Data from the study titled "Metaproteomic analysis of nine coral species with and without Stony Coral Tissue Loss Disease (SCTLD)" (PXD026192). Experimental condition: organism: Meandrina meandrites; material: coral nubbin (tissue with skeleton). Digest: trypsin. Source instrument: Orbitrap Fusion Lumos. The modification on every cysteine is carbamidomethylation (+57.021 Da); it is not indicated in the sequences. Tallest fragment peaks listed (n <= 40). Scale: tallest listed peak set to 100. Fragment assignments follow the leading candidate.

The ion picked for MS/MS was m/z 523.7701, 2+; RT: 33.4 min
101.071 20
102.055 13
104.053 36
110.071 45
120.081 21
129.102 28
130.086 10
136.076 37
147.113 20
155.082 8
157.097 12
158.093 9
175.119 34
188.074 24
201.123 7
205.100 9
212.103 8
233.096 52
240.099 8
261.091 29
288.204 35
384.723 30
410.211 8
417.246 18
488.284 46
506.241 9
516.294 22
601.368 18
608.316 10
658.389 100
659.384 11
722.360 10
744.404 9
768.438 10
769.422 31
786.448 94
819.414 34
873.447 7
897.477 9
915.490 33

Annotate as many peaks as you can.
101.071 Q immonium
102.055 E immonium
104.053 M immonium
158.093 y1-NH3
175.119 y1
233.096 a2
261.091 b2
288.204 y2
384.723 y7-H2O++
417.246 y3
488.284 y4
601.368 y5
658.389 y6
768.438 y7-H2O
769.422 y7-NH3
786.448 y7
897.477 y8-H2O
915.490 y8

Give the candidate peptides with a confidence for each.
MEQGLAELR - confident

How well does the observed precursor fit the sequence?
By calculation the m/z is 523.7686, which means an error of +2.9 ppm.

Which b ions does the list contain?
b2.

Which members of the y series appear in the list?
y1, y2, y3, y4, y5, y6, y7 and y8.

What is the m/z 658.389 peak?
The signal at m/z 658.389 corresponds to y6, namely the last 6 residues (GLAELR), charge 1+.